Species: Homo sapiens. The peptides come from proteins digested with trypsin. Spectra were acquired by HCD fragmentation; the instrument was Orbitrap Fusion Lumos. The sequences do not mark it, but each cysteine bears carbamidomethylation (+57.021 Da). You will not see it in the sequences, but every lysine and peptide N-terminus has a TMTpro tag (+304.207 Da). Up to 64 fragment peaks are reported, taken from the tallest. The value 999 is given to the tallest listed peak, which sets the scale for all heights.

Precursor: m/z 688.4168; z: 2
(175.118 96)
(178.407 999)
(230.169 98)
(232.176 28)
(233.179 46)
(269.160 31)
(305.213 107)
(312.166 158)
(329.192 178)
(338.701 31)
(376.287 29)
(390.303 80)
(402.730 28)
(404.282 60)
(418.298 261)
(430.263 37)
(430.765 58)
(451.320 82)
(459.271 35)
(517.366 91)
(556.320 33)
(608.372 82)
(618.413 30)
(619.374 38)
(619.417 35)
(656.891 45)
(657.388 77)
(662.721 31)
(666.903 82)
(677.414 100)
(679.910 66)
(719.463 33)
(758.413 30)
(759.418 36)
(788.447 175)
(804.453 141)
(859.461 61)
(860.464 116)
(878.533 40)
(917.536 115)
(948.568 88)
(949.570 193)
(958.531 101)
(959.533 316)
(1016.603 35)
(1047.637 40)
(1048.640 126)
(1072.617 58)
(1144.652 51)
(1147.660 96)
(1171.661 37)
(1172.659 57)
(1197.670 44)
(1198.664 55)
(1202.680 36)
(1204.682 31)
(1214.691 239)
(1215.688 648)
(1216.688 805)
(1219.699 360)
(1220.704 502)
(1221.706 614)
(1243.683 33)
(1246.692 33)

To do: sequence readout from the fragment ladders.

The precursor at m/z 688.4168, charge 2+, has a neutral mass of 1374.819 Da.

y series | from C-terminus | start H2O + H+ (19.018):
y1 175.118: +156.100 = R
y3 329.192: +154.074 = a gap that fits G + P (order open)
y? 556.320: +227.128 = a gap that fits A + R, or L/I + N, or Q + V (order open)
y? 758.413: +202.093 = a gap that fits A + M, or T + T (order open)
y? 859.461: +101.048 = T
y? 958.531: +99.070 = V
From the end of the y ladder to the whole peptide (MH+): 417.30 = L/I with the terminal +304.21

Reading from the N-terminal end, the b series starts at a proton (1.007):
b1 418.298: +417.291 = L/I with the terminal +304.21
b2 517.366: +99.068 = V
b3 618.413: +101.047 = T
b4 719.463: +101.050 = T
b? 948.568: +229.105 = a gap that fits Q + T (order open)
b? 1047.637: +99.069 = V
MH+ less water exceeds the last b ion by 310.18, corresponding to a stretch that the mass alone does not identify

b 719.463 plus y 556.320 differs from the neutral mass plus two protons by 101.05 = T
b 948.568 plus y 556.320 differs from the neutral mass plus two protons by 128.05 = a gap that fits Q, or A + G (order open)

Result: LVTTT[128.05 Da]V[154.074 Da]R, incomplete where a mass is shown. L = Leu or Ile.

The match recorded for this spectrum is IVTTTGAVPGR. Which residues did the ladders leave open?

GA weighs 128.059, for the gap of 128.05.
PG weighs 154.074, for the gap of 154.074.
The whole peptide comes to 1374.816 Da, against 1374.819 measured.

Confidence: confident, 99%
Peak annotations: y1 at 175.12 | y3 at 329.19 | y6 at 556.32 | y8 at 758.41 | y9 at 859.46 | y10 at 958.53 | b1 at 418.30 | b2 at 517.37 | b3 at 618.41 | b4 at 719.46 | b7 at 948.57 | b8 at 1047.64 | y3-NH3 at 312.17 | a1 at 390.30 | tag ion at 305.21